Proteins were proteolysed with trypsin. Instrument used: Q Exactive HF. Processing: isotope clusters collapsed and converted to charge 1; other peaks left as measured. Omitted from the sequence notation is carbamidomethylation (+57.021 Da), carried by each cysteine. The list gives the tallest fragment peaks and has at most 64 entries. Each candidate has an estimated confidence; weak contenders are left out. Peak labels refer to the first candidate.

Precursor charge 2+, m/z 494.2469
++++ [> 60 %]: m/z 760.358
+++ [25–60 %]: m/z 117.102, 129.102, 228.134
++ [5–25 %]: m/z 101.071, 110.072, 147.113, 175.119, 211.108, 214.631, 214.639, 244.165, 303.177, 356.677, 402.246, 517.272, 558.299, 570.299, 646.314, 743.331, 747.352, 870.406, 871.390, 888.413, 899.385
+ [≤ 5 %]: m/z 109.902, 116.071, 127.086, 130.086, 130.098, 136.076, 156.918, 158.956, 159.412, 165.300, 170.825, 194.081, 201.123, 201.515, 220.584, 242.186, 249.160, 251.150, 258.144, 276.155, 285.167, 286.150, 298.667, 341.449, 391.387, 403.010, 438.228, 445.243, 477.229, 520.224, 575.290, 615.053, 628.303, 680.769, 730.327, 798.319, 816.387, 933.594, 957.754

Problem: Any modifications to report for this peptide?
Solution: No, there is none to report.

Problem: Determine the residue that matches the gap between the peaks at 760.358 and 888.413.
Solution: The residue mass of glutamine (Q) is 128.059, which matches the gap of 128.055.

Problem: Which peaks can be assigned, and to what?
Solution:
immonium Q 101.07
y1 175.12
b2-NH3 211.11
b2 228.13
y2-H2O 285.17
y2-NH3 286.15
y2 303.18
y3 402.25
y4 517.27
y5-H2O 628.30
y5 646.31
y6-NH3 743.33
y6 760.36
y7-H2O 870.41
y7-NH3 871.39
y7 888.41

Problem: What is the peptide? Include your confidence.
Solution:
1. VQNEDVQR, probability 0.99

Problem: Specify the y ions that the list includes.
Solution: y1, y2, y3, y4, y5, y6 and y7.